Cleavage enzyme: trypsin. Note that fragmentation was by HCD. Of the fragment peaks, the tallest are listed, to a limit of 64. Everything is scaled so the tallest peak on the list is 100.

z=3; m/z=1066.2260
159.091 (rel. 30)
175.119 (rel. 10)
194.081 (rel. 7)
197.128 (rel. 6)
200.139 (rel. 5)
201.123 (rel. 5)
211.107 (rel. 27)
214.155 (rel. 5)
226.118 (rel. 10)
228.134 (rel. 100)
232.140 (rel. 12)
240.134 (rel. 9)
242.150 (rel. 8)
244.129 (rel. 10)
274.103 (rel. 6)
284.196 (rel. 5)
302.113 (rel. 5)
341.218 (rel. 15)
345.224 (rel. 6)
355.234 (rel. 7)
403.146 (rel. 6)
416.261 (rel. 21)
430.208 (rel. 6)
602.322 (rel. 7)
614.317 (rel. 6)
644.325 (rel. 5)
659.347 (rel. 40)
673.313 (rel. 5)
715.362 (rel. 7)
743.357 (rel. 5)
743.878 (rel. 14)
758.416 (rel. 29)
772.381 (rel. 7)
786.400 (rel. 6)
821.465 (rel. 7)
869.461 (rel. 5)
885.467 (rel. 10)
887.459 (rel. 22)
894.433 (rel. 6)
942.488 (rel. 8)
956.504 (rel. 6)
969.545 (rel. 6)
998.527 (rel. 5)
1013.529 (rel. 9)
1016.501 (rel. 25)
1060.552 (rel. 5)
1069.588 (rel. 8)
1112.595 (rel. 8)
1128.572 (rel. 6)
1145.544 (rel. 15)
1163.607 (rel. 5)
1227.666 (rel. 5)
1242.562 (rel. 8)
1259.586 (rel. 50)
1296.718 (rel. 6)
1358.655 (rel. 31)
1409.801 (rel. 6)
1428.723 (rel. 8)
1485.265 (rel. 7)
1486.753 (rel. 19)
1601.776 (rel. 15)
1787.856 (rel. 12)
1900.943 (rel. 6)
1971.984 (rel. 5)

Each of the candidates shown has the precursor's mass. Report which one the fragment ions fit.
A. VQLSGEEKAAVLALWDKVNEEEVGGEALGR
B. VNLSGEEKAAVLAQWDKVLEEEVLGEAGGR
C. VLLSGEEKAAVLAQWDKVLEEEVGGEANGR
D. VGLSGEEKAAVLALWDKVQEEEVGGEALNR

VQLSGEEKAAVLALWDKVNEEEVGGEALGR, labeled A. Series b and y, matched ions: 32 for A, 7 for B, 11 for C and 7 for D.

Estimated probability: 0.99
Assigned peaks: 228.134 (b2), 1259.586 (y12), 659.347 (y7), 1358.655 (y13), 159.091 (W immonium), 758.416 (y8), 211.107 (b2-17), 1016.501 (y10), 887.459 (y9), 416.261 (y4), 1486.753 (y14), 341.218 (b3), 1145.544 (y11), 1601.776 (y15), 743.878 (y14^2), 1787.856 (y16), 232.140 (y2), 244.129 (int(DK)), 175.119 (y1), 1013.529 (b10), 242.150 (int(QL)), 1112.595 (b11), 942.488 (b9), 1428.723 (y27^2), 1242.562 (y12-17), 1485.265 (y28^2), 602.322 (y6), 715.362 (a7), 355.234 (int(AAVL)), 403.146 (int(SGEE)), 274.103 (int(SGE)), 345.224 (y3), 1296.718 (b13), 894.433 (y16^2), 969.545 (b18^2), 1409.801 (b14), 1900.943 (y17), 430.208 (int(WDK)), 614.317 (b6), 743.357 (b7), 1163.607 (y22^2), 200.139 (a2), 284.196 (int(AVL)), 201.123 (int(LS)), 302.113 (int(WD)), 1060.552 (prec-17^3), 1971.984 (y18), 214.155 (int(QL-28))